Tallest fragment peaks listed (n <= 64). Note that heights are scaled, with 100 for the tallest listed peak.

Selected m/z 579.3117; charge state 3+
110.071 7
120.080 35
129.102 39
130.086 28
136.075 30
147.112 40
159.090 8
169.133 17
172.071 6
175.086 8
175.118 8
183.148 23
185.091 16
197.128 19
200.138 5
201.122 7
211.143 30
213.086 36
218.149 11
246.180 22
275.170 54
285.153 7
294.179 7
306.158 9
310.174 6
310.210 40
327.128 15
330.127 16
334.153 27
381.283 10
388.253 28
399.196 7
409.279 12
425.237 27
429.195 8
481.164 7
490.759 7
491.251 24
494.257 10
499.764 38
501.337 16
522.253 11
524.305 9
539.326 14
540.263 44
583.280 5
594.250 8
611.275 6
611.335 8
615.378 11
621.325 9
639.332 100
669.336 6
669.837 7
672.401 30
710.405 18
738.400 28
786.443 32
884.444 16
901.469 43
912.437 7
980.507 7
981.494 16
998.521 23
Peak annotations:
639.332	b6
275.170	y3
540.263	PLVDD internal
901.469	y9
310.210	b3
147.112	y1
129.102	y1-H2O
499.764	y10^2
213.086	PD internal
786.443	y8
211.143	PL internal
672.401	y7
738.400	b7
130.086	y1-NH3
388.253	y4
425.237	PLVD internal
491.251	y10-NH3^2
998.521	y10
183.148	PL-CO internal
197.128	b2
710.405	a7
169.133	a2
884.444	y9-NH3
981.494	y10-NH3
501.337	y5
330.127	VDD internal
185.091	PD-CO internal
327.128	PDN internal
409.279	b4
218.149	y2
615.378	y6
381.283	a4
524.305	b5
621.325	b6-H2O
429.195	VDDV internal
611.335	a6
399.196	NGNL internal
201.122	y2-NH3
285.153	GNL internal
490.759	y10-H2O^2
980.507	y10-H2O
172.071	NG internal
611.275	PDNGNL internal
200.138	y2-H2O
Top hit: VPLVDDVPDNGNLIGAK
Assignment confidence: 0.99
Calculated mass: 1734.9152 Da | Error: -1.1 ppm | Precursor neutral mass: 1734.913 Da | Order taken from the database: V1-P2

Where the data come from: Recorded for this sample: organism: Arabidopsis thaliana; strain: Col-0; material: purified chloroplasts from rosette leaves; time: about 9 weeks after sowing; medium: potting mix, short day (10 h light); extract: PreOmics iST lysis, S-trap tryptic digest. The peptides come from proteins digested with trypsin. Data were collected with HCD fragmentation on Q Exactive HF.